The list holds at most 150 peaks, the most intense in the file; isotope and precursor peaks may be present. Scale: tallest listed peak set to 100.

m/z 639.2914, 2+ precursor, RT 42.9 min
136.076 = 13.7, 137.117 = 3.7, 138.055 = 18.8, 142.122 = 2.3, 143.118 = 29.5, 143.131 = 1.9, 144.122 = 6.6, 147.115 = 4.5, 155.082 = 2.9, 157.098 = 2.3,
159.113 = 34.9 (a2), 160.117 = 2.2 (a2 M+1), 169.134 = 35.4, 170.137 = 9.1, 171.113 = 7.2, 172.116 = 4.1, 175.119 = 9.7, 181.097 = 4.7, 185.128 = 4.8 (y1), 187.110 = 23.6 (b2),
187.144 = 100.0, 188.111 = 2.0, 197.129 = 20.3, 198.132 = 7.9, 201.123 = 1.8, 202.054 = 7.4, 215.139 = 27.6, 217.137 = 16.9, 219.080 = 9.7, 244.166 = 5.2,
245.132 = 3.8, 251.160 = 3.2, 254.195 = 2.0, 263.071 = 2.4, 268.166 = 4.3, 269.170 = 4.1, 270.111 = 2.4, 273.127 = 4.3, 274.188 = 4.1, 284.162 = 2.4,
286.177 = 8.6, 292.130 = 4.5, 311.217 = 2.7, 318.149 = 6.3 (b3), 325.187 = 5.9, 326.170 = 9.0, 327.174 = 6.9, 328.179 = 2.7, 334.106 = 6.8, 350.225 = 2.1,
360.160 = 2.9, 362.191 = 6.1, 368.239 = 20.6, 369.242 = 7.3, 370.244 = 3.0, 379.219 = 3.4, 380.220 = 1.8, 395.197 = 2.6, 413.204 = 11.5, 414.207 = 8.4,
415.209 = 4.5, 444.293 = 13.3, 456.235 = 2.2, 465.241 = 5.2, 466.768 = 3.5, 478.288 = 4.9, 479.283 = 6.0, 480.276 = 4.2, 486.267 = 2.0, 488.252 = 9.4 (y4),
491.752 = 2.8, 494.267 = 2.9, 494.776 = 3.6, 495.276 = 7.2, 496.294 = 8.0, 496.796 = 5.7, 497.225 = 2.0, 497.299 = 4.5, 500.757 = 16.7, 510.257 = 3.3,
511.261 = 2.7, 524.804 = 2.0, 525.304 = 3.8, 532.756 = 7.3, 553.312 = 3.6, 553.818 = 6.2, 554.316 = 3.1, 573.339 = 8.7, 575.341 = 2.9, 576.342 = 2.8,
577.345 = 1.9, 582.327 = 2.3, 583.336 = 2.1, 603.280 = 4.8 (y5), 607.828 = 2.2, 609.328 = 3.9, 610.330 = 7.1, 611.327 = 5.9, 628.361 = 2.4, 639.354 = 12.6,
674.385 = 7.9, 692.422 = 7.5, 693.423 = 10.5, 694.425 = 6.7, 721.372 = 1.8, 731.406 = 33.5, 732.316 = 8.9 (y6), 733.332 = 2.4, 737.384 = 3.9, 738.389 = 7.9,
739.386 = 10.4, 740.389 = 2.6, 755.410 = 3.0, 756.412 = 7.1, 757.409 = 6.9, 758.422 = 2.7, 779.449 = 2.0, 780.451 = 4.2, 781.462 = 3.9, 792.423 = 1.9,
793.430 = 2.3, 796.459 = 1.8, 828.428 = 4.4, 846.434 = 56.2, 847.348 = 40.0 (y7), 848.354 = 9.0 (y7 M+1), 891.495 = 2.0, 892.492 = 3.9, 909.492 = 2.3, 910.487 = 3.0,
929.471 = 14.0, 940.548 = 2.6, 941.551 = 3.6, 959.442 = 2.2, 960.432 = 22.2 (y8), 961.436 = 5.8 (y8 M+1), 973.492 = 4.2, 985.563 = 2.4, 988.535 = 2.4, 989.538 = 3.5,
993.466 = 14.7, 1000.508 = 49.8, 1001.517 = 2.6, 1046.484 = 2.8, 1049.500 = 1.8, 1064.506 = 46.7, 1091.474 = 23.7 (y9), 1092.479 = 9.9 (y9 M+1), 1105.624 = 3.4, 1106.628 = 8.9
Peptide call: SVMIDEDMTAR(+10) - firm
Modifications: a heavy SILAC label on R11; Chemical formula: C44[13C]6H86N10[15N]4O20S2; Theoretical neutral mass: 1276.5667 Da; Precursor error: +1.2 ppm; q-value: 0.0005; Measured neutral mass: 1276.568 Da; Order not fixed by the main ion series: S1-V2, M8-A10

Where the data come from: The sample was obtained from Homo sapiens. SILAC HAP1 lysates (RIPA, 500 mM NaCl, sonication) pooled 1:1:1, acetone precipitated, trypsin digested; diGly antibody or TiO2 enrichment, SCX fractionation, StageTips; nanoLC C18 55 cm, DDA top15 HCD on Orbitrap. Sample details: strain: HAP1; material: cells; dose: 5 µM; time: 4 hours; extract: diGly (ubiquitin remnant) peptide enrichment. Digestion was done with trypsin. Instrument and fragmentation method: Q Exactive Plus, HCD.